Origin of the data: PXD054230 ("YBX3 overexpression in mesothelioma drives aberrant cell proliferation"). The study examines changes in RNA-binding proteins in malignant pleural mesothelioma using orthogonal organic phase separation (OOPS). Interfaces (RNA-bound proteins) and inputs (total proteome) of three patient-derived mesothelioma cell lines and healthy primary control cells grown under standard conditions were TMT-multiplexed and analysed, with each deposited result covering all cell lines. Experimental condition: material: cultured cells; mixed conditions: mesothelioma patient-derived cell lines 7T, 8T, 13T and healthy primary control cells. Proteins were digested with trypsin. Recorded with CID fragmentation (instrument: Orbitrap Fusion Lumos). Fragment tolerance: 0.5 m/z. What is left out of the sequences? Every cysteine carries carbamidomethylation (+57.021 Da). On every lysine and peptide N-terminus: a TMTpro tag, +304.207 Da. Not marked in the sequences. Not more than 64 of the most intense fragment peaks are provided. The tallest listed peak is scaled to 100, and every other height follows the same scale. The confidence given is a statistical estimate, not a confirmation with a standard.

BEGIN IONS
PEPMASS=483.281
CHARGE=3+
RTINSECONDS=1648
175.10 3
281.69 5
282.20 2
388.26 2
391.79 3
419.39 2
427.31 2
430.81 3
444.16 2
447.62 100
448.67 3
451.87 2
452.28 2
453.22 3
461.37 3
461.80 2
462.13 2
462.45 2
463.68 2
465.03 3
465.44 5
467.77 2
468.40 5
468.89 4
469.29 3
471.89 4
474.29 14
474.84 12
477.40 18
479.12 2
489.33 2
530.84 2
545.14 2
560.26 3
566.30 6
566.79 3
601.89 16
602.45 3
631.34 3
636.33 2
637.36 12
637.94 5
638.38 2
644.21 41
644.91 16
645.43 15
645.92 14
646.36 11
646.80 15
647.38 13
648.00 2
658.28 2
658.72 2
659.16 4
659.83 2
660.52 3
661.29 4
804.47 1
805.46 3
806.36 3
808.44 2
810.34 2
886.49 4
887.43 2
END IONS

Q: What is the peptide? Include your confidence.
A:
  TRPSAAATAAAR (very strong)

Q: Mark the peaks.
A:
ion	m/z
y1	175.10
y4	388.26
precursor-H2O+++	477.40
b8++	530.84
y6	560.26
b9++	566.30
b10++	601.89
b11++	637.36
y10	886.49
y10 M+1	887.43

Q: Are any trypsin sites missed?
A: No, none.

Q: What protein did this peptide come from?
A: Nucleolar MIF4G domain-containing protein 1 (NOM1, Q5C9Z4), residues 160 to 171.